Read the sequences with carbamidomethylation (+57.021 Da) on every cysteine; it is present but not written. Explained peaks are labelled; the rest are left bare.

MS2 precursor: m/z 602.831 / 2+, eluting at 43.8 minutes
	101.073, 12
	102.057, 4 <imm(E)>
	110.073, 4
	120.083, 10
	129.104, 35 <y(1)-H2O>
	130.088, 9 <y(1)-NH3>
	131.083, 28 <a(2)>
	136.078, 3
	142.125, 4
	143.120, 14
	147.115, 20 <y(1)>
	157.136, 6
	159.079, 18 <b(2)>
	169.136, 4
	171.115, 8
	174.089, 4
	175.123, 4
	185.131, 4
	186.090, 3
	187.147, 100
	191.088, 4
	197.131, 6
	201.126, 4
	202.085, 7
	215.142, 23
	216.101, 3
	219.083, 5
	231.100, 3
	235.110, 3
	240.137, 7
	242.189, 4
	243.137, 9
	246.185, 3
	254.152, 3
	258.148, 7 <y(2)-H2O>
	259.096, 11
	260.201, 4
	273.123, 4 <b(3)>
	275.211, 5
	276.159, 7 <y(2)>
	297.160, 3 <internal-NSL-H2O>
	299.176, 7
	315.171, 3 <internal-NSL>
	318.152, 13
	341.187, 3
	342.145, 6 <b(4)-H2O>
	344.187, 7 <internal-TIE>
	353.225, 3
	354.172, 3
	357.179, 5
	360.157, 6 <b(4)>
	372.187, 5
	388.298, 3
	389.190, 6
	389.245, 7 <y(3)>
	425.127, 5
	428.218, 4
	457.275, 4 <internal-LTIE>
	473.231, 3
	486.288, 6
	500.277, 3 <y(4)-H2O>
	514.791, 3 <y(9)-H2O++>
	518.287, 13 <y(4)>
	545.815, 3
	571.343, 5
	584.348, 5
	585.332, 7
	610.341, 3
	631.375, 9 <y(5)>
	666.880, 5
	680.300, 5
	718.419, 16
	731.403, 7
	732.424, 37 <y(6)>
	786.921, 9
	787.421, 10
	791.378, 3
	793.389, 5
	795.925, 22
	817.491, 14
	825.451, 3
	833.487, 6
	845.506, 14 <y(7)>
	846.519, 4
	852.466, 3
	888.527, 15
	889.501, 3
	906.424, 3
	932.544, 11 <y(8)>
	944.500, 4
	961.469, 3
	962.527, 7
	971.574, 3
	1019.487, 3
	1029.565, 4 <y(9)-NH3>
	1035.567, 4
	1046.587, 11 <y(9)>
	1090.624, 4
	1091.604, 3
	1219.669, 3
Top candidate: SANSLTIEIEK
Certainty: near certain
Mods: none
Molecular formula: C51H89N13O20
Calculated mass: 1203.6347 Da
Share of listed intensity explained: 33%
Bonds covered: 9 of 10
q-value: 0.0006
Protein match: ABC transporter ATP-binding protein (RAK27_10390, A0AAW9K749)
Species: Carnobacterium maltaromaticum

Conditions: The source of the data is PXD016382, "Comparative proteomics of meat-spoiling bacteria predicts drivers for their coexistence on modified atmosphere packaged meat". The proteins were cleaved with trypsin. For these measurements the instrument was Q Exactive HF-X and fragmentation was done by HCD.